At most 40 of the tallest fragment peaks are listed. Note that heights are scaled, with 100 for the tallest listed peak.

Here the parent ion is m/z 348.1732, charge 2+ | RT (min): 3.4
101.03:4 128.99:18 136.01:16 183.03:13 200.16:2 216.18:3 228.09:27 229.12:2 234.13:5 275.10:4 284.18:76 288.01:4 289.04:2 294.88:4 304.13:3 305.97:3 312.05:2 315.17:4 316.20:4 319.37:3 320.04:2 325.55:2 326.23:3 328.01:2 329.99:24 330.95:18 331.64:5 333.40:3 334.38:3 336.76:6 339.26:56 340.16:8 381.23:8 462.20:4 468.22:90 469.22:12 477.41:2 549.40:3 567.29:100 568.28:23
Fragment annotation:
234.13,y2 +SK
381.23,y3 +M[Oxidation]
468.22,y4 +S
567.29,y5 +V
284.18,y5^2
128.99,b2 +GA
228.09,b3 +V
315.17,b4 +S
462.20,b5 +M[Oxidation]
216.18,y2-18
101.03,a2
200.16,a3
339.26,precursor-18^2
469.22,y4 isotope
568.28,y5 isotope
Proposed sequence: GAVSM[Oxidation]SK
Match probability: 99%
Other candidates: nothing close
Formula: C27H50N8O11S
Calculated monoisotopic mass: 694.3320 Da
Bond coverage: 4 of 6
Measured neutral mass: 694.332 Da

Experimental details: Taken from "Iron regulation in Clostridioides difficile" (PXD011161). The biological source of the sample is Clostridioides difficile 050-P50-2011. Cells lysed by sonication in urea/thiourea/CHAPS buffer, acetone precipitation, SDS-PAGE with lanes cut into 10 slices, in-gel trypsin digestion; nanoLC (self-packed C18, 80 min acetic acid/acetonitrile gradient) on an Orbitrap Elite. Experimental condition: material: cells (cytoplasmic proteome); genotype: wild type; treatment: low iron; dose: 0.2 µM iron; time: exponential growth phase; medium: Clostridium difficile minimal medium (CDMM). Proteins were digested with trypsin. For these measurements the instrument was LTQ Orbitrap Elite and fragmentation was done by CID. MS2 resolution: low (0.5 m/z tolerance).